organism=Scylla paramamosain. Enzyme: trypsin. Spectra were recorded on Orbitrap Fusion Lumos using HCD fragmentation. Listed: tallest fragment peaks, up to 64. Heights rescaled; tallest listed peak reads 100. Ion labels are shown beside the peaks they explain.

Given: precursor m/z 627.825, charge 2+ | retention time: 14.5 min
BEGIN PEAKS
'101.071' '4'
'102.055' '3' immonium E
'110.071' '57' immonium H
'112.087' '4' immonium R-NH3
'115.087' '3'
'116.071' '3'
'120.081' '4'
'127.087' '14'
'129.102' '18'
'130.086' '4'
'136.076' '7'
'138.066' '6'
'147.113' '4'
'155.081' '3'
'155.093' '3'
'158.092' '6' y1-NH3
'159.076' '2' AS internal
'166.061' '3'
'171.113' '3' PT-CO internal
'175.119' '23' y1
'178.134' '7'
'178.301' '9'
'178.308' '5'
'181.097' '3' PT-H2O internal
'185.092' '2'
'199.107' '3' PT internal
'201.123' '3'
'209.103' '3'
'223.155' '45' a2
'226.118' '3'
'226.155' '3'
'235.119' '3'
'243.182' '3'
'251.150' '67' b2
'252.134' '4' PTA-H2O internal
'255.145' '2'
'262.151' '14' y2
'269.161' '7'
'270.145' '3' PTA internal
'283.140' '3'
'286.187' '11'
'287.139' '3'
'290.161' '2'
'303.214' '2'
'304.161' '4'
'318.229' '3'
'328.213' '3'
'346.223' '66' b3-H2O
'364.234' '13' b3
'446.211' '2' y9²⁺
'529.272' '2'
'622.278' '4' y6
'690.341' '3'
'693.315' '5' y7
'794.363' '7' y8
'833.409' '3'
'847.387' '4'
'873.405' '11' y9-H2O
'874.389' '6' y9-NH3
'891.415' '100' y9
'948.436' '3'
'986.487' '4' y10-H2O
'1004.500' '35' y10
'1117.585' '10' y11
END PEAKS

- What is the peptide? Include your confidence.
    HLIPTASSGESR [0.99]

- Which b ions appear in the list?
  b2 and b3.

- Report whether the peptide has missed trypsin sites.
  No missed cleavages.

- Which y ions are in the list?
  y1, y2, y6, y7, y8, y9, y10 and y11.

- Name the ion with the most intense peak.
  m/z 891.415, ion y9, the last 9 residues (PTASSGESR), charge 1+.